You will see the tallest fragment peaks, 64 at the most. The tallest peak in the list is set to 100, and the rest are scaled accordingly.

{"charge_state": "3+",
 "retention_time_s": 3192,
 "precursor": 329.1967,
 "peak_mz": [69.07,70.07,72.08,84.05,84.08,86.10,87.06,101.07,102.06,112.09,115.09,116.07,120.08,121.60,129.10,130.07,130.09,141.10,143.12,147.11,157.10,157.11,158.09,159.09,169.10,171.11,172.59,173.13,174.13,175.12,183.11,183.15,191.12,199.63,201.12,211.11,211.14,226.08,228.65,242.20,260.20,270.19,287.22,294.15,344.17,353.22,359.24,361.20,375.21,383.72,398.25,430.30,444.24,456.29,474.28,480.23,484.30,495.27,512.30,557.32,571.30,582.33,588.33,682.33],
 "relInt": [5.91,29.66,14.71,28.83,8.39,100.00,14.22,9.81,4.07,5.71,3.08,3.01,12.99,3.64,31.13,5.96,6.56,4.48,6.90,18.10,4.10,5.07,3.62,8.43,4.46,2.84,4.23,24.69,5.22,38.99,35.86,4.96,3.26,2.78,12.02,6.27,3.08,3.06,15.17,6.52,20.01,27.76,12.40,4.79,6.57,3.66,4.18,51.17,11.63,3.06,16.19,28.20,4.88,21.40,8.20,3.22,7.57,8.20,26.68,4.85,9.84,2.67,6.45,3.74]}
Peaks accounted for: 175.12 [y1 +R] | 361.20 [y2 +W] | 474.28 [y3 +L] | 588.33 [y4 +N] | 270.19 [b2 +RL] | 398.25 [b3 +Q] | 199.63 [b3(2+)] | 512.30 [b4 +N] | 157.11 [y1-H2O] | 158.09 [y1-NH3] | 344.17 [y2-NH3] | 172.59 [y2-NH3(2+)] | 571.30 [y4-NH3] | 191.12 [b3-NH3(2+)] | 495.27 [b4-NH3] | 242.20 [a2] | 484.30 [a4] | 84.05 [Imm-Q-NH3] | 86.10 [Imm-L/I] | 87.06 [Imm-N] | 101.07 [Imm-Q] | 112.09 [Imm-R-NH3] | 159.09 [Imm-W]
Peptide call: RLQNLWR
ID confidence: secure
Modified residues: none | Theoretical neutral mass: 984.5617 Da | Precursor mass error: +6.6 ppm | Backbone bonds with an ion: 5 of 6 | Source protein: Transcription elongation factor SPT5 (SUPT5H, O00267) | Position in protein: 124-130 | Precursor neutral mass: 984.568 Da | Residues the ladder does not order: R1-L2

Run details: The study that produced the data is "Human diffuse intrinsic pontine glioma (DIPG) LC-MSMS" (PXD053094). Species of origin: Homo sapiens. The study examines how H3.3K27M oncohistones drive CREB5/ID1 expression to sustain stem-like states in diffuse intrinsic pontine glioma cells, and how CREB5 cooperates with BRG1. Flag-tag immunoprecipitation coupled with mass spectrometry was used to identify interaction partners of a Flag-tagged bait, compared with an empty-vector control. Whole-cell lysates of DIPG cells immunoprecipitated with anti-Flag affinity gel, eluates run on SDS-PAGE, Coomassie-stained bands excised, in-gel digested and analysed by LC-MS/MS on a Q Exactive HF; database search against human UniProt at 1% FDR. Proteins were digested with trypsin. Which instrument and fragmentation? Q Exactive HF and HCD.